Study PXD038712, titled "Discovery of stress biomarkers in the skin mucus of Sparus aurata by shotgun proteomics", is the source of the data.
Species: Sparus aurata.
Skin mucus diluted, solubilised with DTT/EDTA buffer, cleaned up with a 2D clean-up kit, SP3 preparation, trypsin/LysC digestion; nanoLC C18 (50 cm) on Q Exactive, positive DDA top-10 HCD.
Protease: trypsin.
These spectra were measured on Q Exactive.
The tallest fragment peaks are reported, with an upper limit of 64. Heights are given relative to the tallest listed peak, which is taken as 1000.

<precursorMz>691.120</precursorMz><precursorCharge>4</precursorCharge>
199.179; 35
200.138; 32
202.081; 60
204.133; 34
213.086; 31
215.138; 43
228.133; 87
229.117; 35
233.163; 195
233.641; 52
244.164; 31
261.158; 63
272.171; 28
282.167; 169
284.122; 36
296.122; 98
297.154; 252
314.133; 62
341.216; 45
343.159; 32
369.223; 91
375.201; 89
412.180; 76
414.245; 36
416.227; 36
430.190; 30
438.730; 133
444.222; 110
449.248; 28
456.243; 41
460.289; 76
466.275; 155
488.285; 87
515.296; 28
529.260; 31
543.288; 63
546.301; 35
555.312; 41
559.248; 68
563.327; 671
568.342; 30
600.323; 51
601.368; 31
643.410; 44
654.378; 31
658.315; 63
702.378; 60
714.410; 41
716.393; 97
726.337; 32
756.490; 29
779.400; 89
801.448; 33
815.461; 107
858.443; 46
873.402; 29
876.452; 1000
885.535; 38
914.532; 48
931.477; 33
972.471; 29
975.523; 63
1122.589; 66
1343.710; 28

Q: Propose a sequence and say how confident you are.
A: FIGGIIDVVSNIDPAQFVPSEPPPPR
ID confidence: 99%
Competing matches: none found

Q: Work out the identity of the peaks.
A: 200.14 -> internal-NI-28; 202.08 -> internal-SN; 213.09 -> internal-DP; 228.13 -> internal-NI; 229.12 -> internal-ID; 233.16 -> a2; 233.64 -> y4(2+); 261.16 -> b2; 272.17 -> y2; 282.17 -> y5(2+); 284.12 -> internal-DPA; 296.12 -> internal-PSE-18; 297.15 -> internal-PAQ; 314.13 -> internal-PSE; 341.22 -> internal-IGGI; 343.16 -> internal-NID; 369.22 -> y3; 375.20 -> b4; 412.18 -> internal-DPAQ; 430.19 -> internal-SNID; 438.73 -> y8(2+); 444.22 -> internal-PAQF; 449.25 -> y4-17; 460.29 -> a5; 466.28 -> y4; 488.29 -> b5; 543.29 -> internal-PAQFV; 546.30 -> y5-17; 563.33 -> y5; 601.37 -> b6; 716.39 -> b7; 779.40 -> y7; 815.46 -> b8; 858.44 -> y8-18; 876.45 -> y8; 914.53 -> b9; 975.52 -> y9; 1122.59 -> y10; 1343.71 -> b13